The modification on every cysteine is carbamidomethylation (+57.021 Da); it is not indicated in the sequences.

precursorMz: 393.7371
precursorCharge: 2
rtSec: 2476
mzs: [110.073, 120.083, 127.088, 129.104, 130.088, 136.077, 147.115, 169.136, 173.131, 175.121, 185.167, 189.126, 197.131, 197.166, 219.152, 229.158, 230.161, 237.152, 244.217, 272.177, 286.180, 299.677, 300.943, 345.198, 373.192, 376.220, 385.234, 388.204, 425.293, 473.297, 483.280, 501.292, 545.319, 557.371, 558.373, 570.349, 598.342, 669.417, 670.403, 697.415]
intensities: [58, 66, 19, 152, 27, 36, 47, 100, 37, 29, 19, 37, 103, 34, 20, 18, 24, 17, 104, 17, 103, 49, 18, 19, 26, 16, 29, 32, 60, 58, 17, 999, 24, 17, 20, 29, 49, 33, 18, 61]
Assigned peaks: [(189.13, "y2 +VA"), (286.18, "y3 +P"), (388.20, "b4"), (501.29, "b5 +I"), (598.34, "b6 +P"), (299.68, "b6++"), (697.42, "b7 +V"), (483.28, "b5-H2O"), (473.30, "a5"), (570.35, "a6"), (669.42, "a7"), (169.14, "internal PV-CO"), (197.13, "internal PV"), (373.19, "internal MAGI")]
Rank 1: KMAGIPVA (prob. 0.95)
Modifications: none | Chemical formula: C35H63N9O9S | Cleavages seen: 4 of 7 | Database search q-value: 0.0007 | From protein: PTS lactose/cellobiose transporter subunit IIA (RAK27_08295, A0AAW9K2G7) | Position in protein: 102-109 | Precursor neutral mass: 785.460 Da | Residues the ladder does not order: K1-G4

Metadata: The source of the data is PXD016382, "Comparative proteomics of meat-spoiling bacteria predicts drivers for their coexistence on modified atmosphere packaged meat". Proteins were proteolysed with trypsin. The fragmentation method was HCD, and the measurements were made on Q Exactive HF-X.